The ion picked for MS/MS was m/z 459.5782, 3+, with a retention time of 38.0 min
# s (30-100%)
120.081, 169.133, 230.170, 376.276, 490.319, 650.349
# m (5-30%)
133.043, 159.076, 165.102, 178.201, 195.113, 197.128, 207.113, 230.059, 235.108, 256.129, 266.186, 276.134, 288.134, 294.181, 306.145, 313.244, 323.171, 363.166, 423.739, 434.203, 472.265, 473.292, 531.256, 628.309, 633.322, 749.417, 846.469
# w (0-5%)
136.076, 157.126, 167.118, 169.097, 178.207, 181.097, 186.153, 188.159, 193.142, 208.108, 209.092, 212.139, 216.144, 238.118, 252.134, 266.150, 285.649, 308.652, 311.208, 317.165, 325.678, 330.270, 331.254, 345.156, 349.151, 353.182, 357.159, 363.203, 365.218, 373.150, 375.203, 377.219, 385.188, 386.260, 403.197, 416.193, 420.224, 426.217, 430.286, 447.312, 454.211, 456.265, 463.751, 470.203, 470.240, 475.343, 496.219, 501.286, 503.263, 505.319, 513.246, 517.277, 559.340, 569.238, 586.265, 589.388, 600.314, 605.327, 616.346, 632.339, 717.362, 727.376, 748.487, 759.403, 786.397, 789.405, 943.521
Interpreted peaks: 376.276 (y1 +K[TMT6plex]), 490.319 (y2 +N), 650.349 (y3 +C[Carbamidomethyl]), 325.678 (y3(2+)), 749.417 (y4 +V), 846.469 (y5 +P), 423.739 (y5(2+)), 943.521 (y6 +P), 472.265 (y6(2+)), 159.076 (b2 +AS), 306.145 (b3 +F), 434.203 (b4 +Q), 531.256 (b5 +P), 628.309 (b6 +P), 727.376 (b7 +V), 473.292 (y2-NH3), 632.339 (y3-H2O), 633.322 (y3-NH3), 317.165 (y3-NH3(2+)), 463.751 (y6-NH3(2+)), 288.134 (b3-H2O), 416.193 (b4-H2O), 513.246 (b5-H2O), 503.263 (a5), 600.314 (a6), 167.118 (internal PP-CO), 169.133 (internal PV-CO), 195.113 (internal PP), 197.128 (internal PV), 207.113 (internal SF-CO), 235.108 (internal SF), 276.134 (internal FQ), 294.181 (internal PPV), 323.171 (internal QPP), 345.156 (internal SFQ-H2O), 357.159 (internal PVC[Carbamidomethyl]), 363.166 (internal SFQ), 454.211 (internal PPVC[Carbamidomethyl]), 470.240 (internal FQPP), 120.081 (imm F), 133.043 (imm C(cam)), 230.170 (intact tag)
ID: ASFQPPVC[Carbamidomethyl]NK[TMT6plex] (99%)
Modified residues: carbamidomethylation on C8 and a TMT 6/10/11-plex tag on K10
Precursor mass error: +0.5 ppm
Matched intensity: 80%
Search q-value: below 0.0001
Protein: 3-hydroxyanthranilate 3,4-dioxygenase (Haao, Q78JT3)
Taxon: Mus musculus
Precursor neutral mass: 1375.713 Da
Stretches of unproven order: A1-S2

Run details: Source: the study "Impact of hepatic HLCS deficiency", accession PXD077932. The sample was taken from Mus musculus. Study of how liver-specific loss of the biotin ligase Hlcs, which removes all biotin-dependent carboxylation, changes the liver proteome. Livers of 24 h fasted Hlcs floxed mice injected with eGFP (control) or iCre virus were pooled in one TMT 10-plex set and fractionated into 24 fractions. Experimental condition: run type: fraction series; material: liver; genotype: Hlcs floxed; time: 24 h fasted; tmt mix: eGFP-injected control and iCre-injected Hlcs liver knockout; fraction: 17. Digestion of the proteins employed trypsin. Recorded with HCD fragmentation (instrument: Orbitrap Fusion Lumos).